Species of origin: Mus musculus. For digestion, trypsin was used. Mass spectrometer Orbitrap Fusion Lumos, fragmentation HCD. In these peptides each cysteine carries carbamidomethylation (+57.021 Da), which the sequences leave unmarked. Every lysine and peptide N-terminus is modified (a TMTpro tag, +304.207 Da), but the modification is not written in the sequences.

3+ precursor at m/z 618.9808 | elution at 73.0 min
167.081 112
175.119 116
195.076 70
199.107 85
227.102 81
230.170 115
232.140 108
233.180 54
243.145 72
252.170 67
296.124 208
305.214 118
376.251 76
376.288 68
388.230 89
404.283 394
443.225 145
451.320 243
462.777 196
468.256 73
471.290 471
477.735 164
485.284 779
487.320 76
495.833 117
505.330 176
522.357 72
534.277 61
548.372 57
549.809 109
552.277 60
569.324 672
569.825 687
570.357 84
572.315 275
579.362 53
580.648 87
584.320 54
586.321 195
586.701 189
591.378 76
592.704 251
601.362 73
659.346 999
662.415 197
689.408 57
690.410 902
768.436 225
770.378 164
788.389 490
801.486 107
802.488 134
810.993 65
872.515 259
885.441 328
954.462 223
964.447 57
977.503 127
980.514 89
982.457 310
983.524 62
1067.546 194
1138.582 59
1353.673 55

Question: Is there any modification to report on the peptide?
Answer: Yes: phosphorylation on S6.

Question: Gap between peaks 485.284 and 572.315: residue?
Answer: Gap 87.031: serine (S), residue mass 87.032.

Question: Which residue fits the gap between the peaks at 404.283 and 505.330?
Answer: They sit 101.047 apart, and that matches threonine (T) (residue mass 101.048).

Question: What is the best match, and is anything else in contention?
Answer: VTNAIS[+79.9663]PESSPGVGR (confident, 99%)

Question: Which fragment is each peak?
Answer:
- 175.119: y1+
- 199.107: internal-PE-CO
- 227.102: internal-PE
- 232.140: y2+
- 243.145: y5++
- 305.214: tag ion
- 376.288: a1+
- 388.230: y4+
- 404.283: b1+
- 443.225: y9++
- 468.256: y5-NH3+
- 477.735: y10-H3PO4++
- 485.284: y5+
- 487.320: b2-H2O+
- 505.330: b2+
- 534.277: y11-H3PO4++
- 572.315: y6+
- 586.321: precursor-H3PO4+++
- 591.378: a3+
- 601.362: b3-H2O+
- 659.346: y7+
- 662.415: a4+
- 690.410: b4+
- 770.378: y8-H2O+
- 788.389: y8+
- 872.515: b6-H3PO4+
- 885.441: y9+
- 954.462: y10-H3PO4+
- 1067.546: b7+
- 1138.582: y12-H3PO4+
- 1353.673: y14-H3PO4+